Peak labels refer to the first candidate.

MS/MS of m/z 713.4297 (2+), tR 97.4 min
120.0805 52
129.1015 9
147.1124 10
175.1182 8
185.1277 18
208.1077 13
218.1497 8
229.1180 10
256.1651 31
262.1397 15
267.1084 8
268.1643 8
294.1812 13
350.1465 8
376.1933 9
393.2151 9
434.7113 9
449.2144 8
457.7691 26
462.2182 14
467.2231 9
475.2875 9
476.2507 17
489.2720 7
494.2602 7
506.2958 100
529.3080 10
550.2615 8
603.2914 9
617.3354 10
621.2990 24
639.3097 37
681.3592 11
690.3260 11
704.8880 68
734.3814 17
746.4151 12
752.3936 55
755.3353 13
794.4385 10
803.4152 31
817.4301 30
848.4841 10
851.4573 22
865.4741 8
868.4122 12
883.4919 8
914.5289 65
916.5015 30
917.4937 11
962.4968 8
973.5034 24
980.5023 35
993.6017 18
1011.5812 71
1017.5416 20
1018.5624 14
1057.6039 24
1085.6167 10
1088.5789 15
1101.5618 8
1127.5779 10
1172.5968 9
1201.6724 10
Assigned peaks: 147.1124 -> y(1) +K, 393.2151 -> y(3) +M[Oxidation]V, 506.2958 -> y(4) +I, 1057.6039 -> y(9), 529.3080 -> y(9)(2+), 185.1277 -> b(2) +IA, 256.1651 -> b(3) +A, 129.1015 -> y(1)-H2O, 489.2720 -> y(4)-NH3, 993.6017 -> y(9)-CH4SO
Plausible peptides:
- IAALPVNQLIM[Oxidation]VK: 99%
Monoisotopic mass: 1424.8425 Da
Mass error: +1.6 ppm
Matched intensity: 19%
Bond coverage: 6 of 12
Protein match: Possible enoyl-CoA hydratase EchA4 (Enoyl hydrase) (Unsaturated acyl-CoA hydratase) (Crotonase) (echA4, I6Y8F2)
Residues: 235-247
Species: Mycobacterium tuberculosis
Neutral mass: 1424.845 Da
Probably mixed in: EHTVTAIVEFPPAGTLSGIAK [z=3] - 218.1497 -> y(2), 267.1084 -> b(2), 467.2231 -> b(4), 475.2875 -> y(5), 639.3097 -> b(6), 752.3936 -> b(7), 851.4573 -> b(8), 914.5289 -> y(10), 980.5023 -> b(9), 1011.5812 -> y(11)

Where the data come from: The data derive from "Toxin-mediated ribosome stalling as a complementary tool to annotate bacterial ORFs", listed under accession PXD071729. Organism of origin: Mycobacterium tuberculosis H37Rv. Digestion protease: trypsin. Data acquired on Orbitrap Eclipse.